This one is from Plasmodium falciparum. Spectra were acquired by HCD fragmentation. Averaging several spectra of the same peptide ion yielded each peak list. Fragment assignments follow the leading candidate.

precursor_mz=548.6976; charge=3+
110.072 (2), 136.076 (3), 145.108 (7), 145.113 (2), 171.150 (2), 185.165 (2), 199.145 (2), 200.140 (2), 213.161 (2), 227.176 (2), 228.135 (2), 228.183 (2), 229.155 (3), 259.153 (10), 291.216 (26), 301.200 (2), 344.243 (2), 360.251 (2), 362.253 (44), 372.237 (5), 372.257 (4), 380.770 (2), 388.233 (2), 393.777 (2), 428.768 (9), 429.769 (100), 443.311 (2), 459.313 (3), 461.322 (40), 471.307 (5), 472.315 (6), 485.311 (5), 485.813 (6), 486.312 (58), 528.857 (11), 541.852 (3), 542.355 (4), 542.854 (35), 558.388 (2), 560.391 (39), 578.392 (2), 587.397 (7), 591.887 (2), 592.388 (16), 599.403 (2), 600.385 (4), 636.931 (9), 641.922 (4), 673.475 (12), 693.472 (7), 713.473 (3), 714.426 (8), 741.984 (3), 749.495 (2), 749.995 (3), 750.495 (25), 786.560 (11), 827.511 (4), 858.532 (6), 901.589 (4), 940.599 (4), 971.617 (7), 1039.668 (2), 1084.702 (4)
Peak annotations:
m/z 291.22: y1 +K(itraq4)
m/z 362.25: y2 +A
m/z 461.32: y3 +V
m/z 560.39: y4 +V
m/z 673.48: y5 +I
m/z 786.56: y6 +L
m/z 901.59: y7 +D
m/z 587.40: y8++ +K(itraq4)
m/z 636.93: y9++ +V
m/z 693.47: y10++ +I
m/z 259.15: b1 +(itraq4)-N
m/z 372.24: b2 +I
m/z 471.31: b3 +V
m/z 372.26: b4++ +K(itraq4)
m/z 858.53: b5 +D
m/z 429.77: b5++
m/z 971.62: b6 +L
m/z 486.31: b6++
m/z 1084.70: b7 +I
m/z 542.85: b7++
m/z 592.39: b8++ +V
m/z 641.92: b9++ +V
m/z 578.39: y8-H2O++
m/z 344.24: a2
m/z 443.31: a3
m/z 171.15: VV-CO internal
m/z 185.17: IV-CO internal
m/z 199.15: VV internal
m/z 213.16: IV internal
m/z 227.18: LI internal
m/z 388.23: K(itraq4)D internal
m/z 600.39: IVK(itraq4)D internal
m/z 145.11: cleaved tag
Proposed peptide: (itraq4)-NIVK(itraq4)DLIVVAK(itraq4) (99%)
Monoisotopic mass: 1643.0711 Da
Cleavages seen: 10 of 10
Order taken from the database: none